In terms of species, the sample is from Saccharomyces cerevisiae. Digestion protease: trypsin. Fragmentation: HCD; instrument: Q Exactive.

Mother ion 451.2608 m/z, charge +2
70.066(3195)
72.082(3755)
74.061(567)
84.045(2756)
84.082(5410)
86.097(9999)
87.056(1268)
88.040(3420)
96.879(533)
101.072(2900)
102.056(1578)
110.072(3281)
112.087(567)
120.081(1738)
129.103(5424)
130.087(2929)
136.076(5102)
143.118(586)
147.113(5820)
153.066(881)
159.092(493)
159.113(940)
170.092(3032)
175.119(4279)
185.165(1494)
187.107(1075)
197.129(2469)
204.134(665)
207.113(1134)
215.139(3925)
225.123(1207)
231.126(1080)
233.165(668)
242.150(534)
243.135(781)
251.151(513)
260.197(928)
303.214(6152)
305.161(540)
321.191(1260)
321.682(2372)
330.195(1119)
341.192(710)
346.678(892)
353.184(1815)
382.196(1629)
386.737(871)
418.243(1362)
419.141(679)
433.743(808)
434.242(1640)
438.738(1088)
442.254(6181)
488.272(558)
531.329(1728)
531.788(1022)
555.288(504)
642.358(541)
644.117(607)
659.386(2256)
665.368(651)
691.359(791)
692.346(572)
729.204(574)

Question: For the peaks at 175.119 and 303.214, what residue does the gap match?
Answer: Gap: 128.095 | Match: lysine (K) | Residue mass: 128.095

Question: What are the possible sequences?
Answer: {"ELQLDKR": "99%"}

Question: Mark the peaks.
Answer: imm E-H2O (84.045) | imm K-NH3 (84.082) | imm L/I (86.097) | imm D (88.040) | imm Q (101.072) | a1 (102.056) | imm R-NH3 (112.087) | y1 (175.119) | a2 (215.139) | b2-H2O (225.123) | b2 (243.135) | y2 (303.214) | y5-H2O^2 (321.191) | y5-NH3^2 (321.682) | y5^2 (330.195) | b3-H2O (353.184) | y6^2 (386.737) | y3 (418.243) | precursor-H2O^2 (442.254) | y4 (531.329) | y5-NH3 (642.358) | y5 (659.386)

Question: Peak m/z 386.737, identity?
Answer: At m/z 386.737: y6^2, corresponding to the last 6 residues (LQLDKR), charge 2+.

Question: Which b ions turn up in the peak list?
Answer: b2.